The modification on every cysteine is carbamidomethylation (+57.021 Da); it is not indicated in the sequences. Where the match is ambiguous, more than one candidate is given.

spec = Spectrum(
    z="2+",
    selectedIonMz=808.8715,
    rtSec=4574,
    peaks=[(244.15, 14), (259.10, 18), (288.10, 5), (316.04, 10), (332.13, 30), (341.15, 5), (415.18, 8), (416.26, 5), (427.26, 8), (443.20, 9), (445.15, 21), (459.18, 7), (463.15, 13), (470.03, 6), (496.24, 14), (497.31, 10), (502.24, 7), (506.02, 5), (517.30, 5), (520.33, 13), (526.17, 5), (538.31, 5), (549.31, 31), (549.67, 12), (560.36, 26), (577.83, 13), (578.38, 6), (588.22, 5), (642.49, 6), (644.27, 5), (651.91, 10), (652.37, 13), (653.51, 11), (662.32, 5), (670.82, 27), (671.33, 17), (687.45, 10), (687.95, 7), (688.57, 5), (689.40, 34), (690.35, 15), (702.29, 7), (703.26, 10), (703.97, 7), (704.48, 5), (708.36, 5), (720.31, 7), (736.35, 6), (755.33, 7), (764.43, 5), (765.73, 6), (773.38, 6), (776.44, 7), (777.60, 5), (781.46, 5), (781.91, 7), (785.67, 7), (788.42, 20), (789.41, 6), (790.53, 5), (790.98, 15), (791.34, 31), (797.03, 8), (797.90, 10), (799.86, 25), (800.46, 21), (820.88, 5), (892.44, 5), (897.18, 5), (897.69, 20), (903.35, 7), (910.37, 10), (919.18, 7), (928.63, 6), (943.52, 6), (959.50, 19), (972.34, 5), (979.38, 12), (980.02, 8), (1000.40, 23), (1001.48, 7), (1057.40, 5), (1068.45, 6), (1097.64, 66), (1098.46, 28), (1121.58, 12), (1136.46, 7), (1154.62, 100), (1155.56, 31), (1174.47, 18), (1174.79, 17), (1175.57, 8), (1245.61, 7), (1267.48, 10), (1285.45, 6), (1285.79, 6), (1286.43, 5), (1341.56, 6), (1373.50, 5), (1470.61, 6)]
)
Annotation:
m/z 332.13: y3 +GQK
m/z 560.36: y5 +DI
m/z 689.40: y6 +E
m/z 788.42: y7 +V
m/z 1000.40: y9 +PD
m/z 1097.64: y10 +P
m/z 549.31: y10^2
m/z 1154.62: y11 +G
m/z 577.83: y11^2
m/z 642.49: y12^2 +E
m/z 670.82: y13^2 +G
m/z 463.15: b4
m/z 520.33: b5 +G
m/z 1057.40: b10
m/z 1285.45: b12 +DI
m/z 427.26: y4-H2O
m/z 443.20: y8-H2O^2
m/z 259.10: b2-H2O
m/z 316.04: b3-H2O
m/z 445.15: b4-H2O
m/z 502.24: b5-H2O
m/z 910.37: b9-H2O
m/z 1267.48: b12-H2O
m/z 799.86: precursor-H2O^2
m/z 690.35: y6 M+1
m/z 789.41: y7 M+1
m/z 1001.48: y9 M+1
m/z 1098.46: y10 M+1
m/z 1155.56: y11 M+1
Assignment: EFGEGPPDVEDIGQK
Confidence in the match: 0.99
PTMs: none
Monoisotopic mass: 1615.7366 Da
Precursor mass error: -5.0 ppm
Explained intensity: 50%
Cleavages seen: 9 of 14
From protein: Helicase ATP-binding domain-containing protein (AB1Y20_018555, A0AB34JNK0)
Location: 19-33
Species: Prymnesium parvum
Observed mass: 1615.728 Da
Order not fixed by the main ion series: E1-F2, P7-D8, D11-I12, G13-K15

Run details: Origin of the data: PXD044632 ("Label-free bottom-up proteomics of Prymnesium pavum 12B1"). Sample from Prymnesium parvum. Sample details: strain: 12B1; material: lyophilized cell pellet; extract: tryptic peptides (urea/SDS lysate). The protein sample was treated with trypsin for digestion. Precursors were fragmented using CID; instrument: Orbitrap Fusion. Fragment m/z values are accurate only to about 0.5.